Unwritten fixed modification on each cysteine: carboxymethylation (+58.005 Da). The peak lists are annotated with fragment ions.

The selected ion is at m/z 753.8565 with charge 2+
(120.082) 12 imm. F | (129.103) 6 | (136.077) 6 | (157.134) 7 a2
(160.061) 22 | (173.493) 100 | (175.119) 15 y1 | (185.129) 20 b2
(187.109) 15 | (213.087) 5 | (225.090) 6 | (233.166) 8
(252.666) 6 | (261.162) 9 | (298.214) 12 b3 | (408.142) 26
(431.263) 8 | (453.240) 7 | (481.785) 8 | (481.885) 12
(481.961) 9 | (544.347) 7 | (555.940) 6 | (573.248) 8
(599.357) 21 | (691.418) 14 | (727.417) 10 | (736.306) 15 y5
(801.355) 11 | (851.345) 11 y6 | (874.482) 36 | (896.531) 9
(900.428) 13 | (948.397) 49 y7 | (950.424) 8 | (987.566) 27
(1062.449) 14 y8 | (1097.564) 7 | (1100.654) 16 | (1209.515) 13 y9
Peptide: LALFNPDVCWDR
Certainty: high, 99%
Modified residues: only the fixed ones; Elemental formula: C68H99N17O20S; Precursor mass error: +0.8 ppm; Intensity explained: 27%; Order not shown by the fragments: L1-A2, V8-D11

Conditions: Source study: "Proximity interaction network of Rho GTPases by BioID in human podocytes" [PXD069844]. The material is from Homo sapiens. The sample: material: immortalized podocytes, streptavidin pulldown; treatment: BioID bait Rac1; genotype: wild type. Peptides were generated by digestion with trypsin. Spectra were acquired on Orbitrap Fusion.